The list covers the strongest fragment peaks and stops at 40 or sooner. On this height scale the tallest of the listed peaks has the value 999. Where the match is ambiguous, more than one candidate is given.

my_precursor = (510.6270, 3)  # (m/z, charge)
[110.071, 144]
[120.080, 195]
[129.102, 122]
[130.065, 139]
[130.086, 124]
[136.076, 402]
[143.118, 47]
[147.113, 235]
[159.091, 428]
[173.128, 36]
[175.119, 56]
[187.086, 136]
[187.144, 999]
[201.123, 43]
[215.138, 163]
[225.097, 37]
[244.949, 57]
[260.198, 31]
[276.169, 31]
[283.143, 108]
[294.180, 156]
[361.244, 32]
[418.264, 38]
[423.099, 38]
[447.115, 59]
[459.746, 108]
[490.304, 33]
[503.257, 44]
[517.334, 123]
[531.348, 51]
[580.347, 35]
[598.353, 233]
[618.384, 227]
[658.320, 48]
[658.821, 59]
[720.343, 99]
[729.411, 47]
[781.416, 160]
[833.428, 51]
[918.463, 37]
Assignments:
147.113	y1 +K
260.198	y2 +L
361.244	y3 +T
418.264	y4 +G
531.348	y5 +L
618.384	y6 +S
598.353	b5
129.102	y1-18
130.086	y1-17
201.123	y4-17^2
729.411	y7-17
580.347	b5-18
159.091	imm W
Proposed sequence: KNLEIWQSLGTLK
How sure: very strong, 99%
Calculated monoisotopic mass: 1528.8613 Da
Precursor error: -1.4 ppm
Explained intensity: 32%
Cleavages seen: 7 of 12
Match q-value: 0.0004
Protein: 20S-pre-rRNA D-site endonuclease NOB1 (NOB1, Q08444)
Protein positions: 51-63
Species: Saccharomyces cerevisiae
Measured neutral mass: 1528.859 Da

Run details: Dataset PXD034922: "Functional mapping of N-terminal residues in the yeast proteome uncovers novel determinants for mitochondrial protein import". The sample comes from Saccharomyces cerevisiae. Sample conditions: strain: BY4741; material: cells; genotype: NAT3-protein A tagged; treatment: bait Nat3p (NatB); extract: IgG affinity purification of translating ribosomes (sel-TRAP). The proteins underwent trypsin digestion. The peptide ions were fragmented by HCD; the mass spectrometer was Q Exactive.